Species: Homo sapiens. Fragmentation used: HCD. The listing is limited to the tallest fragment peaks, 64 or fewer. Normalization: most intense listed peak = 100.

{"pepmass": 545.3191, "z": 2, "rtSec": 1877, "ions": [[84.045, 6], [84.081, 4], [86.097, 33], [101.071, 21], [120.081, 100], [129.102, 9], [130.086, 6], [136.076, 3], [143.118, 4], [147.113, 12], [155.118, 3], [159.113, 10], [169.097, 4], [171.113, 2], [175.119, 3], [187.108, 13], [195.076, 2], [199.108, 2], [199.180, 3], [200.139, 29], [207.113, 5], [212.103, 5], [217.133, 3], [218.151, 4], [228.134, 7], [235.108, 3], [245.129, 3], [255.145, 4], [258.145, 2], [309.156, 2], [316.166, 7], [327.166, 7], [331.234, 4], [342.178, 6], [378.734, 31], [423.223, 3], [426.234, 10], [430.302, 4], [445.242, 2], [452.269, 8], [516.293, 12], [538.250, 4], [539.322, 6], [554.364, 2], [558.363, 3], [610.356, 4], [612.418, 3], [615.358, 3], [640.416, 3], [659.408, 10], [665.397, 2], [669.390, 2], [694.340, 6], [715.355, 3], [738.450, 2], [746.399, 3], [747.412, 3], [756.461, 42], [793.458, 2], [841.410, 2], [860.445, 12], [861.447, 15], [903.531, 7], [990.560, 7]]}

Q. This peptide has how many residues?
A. The peptide is 10 residues long.

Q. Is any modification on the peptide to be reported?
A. None.

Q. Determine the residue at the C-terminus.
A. K (lysine).

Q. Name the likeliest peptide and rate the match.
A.
- VSFPTQVLAK - 99%

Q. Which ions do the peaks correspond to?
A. {"imm. Q-NH3": 84.045, "imm. K-NH3": 84.081, "imm. L/I": 86.097, "imm. Q": 101.071, "imm. F": 120.081, "y1-H2O": 129.102, "y1-NH3": 130.086, "y1": 147.113, "a2": 159.113, "b2-H2O": 169.097, "internal PT-CO": 171.113, "b2": 187.108, "internal PT": 199.108, "y2-H2O": 200.139, "internal SF-CO": 207.113, "internal FP-CO": 217.133, "y2": 218.151, "internal QV": 228.134, "internal SF": 235.108, "internal FP": 245.129, "internal PTQ-H2O": 309.156, "b3-H2O": 316.166, "internal PTQ": 327.166, "y3": 331.234, "y7++": 378.734, "internal PTQV": 426.234, "y4": 430.302, "y8++": 452.269, "internal PTQVL": 539.322, "y5": 558.363, "internal PTQVLA": 610.356, "y6": 659.408, "y7-H2O": 738.450, "y7": 756.461, "y8": 903.531, "y9": 990.560}

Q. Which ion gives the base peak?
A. The ion imm. F accounts for m/z 120.081: the immonium ion of phenylalanine.